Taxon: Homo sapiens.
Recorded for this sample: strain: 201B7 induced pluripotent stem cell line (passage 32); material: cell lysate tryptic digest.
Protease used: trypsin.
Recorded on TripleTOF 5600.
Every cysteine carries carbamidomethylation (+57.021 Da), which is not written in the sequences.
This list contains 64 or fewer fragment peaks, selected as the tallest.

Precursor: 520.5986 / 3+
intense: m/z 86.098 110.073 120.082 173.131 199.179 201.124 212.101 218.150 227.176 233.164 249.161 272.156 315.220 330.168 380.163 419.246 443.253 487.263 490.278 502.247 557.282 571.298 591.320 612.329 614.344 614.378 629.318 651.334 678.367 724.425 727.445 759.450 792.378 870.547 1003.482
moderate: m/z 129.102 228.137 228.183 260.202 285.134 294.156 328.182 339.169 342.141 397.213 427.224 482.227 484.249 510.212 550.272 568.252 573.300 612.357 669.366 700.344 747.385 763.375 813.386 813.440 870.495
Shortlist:
  SLELNPNNSTAMLR (confidence 0.99)
Modified residues: none
Precursor mass error: -2.2 ppm
Bonds covered: 8 of 13
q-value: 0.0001
From protein: Protein SGT1 homolog (SUGT1, Q9Y2Z0)
Order not fixed by the main ion series: S1-L2, P6-N8, M12-R14
Peak assignments:
419.246 → y3
490.278 → y4
591.320 → y5
678.367 → y6
1003.482 → y9
502.247 → y9++
201.124 → b2
330.168 → b3
443.253 → b4
557.282 → b5
550.272 → y10-H2O++
173.131 → a2
86.098 → imm L/I